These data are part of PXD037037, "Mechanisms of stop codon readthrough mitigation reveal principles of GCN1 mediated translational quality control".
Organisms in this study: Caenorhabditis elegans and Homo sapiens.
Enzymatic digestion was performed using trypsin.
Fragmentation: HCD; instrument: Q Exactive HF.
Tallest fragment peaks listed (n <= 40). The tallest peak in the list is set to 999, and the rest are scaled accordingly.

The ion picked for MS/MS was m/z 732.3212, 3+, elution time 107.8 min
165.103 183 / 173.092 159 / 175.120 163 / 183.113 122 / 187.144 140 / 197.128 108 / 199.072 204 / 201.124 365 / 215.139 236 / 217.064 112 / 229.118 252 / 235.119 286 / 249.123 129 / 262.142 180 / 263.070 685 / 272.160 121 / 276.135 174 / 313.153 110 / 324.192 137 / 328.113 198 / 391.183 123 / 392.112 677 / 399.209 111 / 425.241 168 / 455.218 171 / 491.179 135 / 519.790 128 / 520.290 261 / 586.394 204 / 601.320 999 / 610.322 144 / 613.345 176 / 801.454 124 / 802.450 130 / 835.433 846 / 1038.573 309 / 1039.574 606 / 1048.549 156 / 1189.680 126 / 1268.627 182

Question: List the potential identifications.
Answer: M(+15.99)DEVEFC(+57.02)GYNVPHPLEDK
Certainty: very high, 99%

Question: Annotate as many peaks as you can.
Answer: 197.128 = internal VP, 199.072 = b2-CH4SO, 201.124 = internal EV-CO, 229.118 = internal EV, 235.119 = internal PH, 262.142 = y2, 263.070 = b2, 328.113 = b3-CH4SO, 391.183 = y3, 392.112 = b3, 491.179 = b4, 601.320 = y5, 835.433 = y7, 1048.549 = y9, 1268.627 = y11

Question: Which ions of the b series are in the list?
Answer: b2, b3 and b4.

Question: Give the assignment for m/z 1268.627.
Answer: The ion y11 accounts for m/z 1268.627: the last 11 residues (GYNVPHPLEDK), charge 1+.

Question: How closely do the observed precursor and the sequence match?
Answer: m/z calculated: 732.3188. Resulting error: +3.2 ppm.

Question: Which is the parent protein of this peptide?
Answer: Probable DNA-directed RNA polymerases I and III subunit RPAC2 (rpac-19, P34476, Caenorhabditis elegans), residues 83 to 100.